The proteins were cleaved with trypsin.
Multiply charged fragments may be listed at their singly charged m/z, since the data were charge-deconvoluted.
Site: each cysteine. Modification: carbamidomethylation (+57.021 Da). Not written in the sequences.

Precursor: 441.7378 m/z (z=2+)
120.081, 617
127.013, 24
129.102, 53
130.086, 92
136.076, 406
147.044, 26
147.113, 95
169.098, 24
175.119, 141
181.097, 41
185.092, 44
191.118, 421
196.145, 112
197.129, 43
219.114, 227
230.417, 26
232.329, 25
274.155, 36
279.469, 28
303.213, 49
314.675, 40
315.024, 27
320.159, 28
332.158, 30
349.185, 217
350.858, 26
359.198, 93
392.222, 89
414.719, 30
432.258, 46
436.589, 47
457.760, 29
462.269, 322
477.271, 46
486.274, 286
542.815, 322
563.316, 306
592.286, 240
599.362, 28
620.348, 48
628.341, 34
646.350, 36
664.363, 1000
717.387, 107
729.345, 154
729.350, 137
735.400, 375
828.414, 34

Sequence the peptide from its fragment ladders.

With a charge of 2+, the precursor at m/z 441.7378 amounts to 881.461 Da as a neutral molecule.

Starting from water plus a proton (19.018), the y series reads from the C-terminus:
y1 175.119: +156.101 = R
y3 349.185: +174.066 = possibly S + S
y4 462.269: +113.084 = L/I
y5 563.316: +101.047 = T
y6 664.363: +101.047 = T
y7 735.400: +71.037 = A
Gap from the last y ion to MH+: 147.07 = F

b series, reading in from the N-terminus, initial value a proton (1.007):
b2 219.114: +218.107 = perhaps A + F (order unknown)
b3 320.159: +101.045 = T

These singly charged ions give only part of the sequence: FATTL[gap 174.066]R. Any L could be I.

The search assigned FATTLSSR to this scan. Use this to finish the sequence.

174.066 = SS (calculated 174.064)
Total: 881.461 Da calculated, 881.461 Da from the precursor.

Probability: 99%
Matched peaks:
y1 175.12
y3 349.19
y4 462.27
y5 563.32
y6 664.36
y7 735.40
b2 219.11
b3 320.16
y3-NH3 332.16
y6-H2O 646.35
y7-H2O 717.39
y7-H2O++ 359.20
a2 191.12
imm F 120.08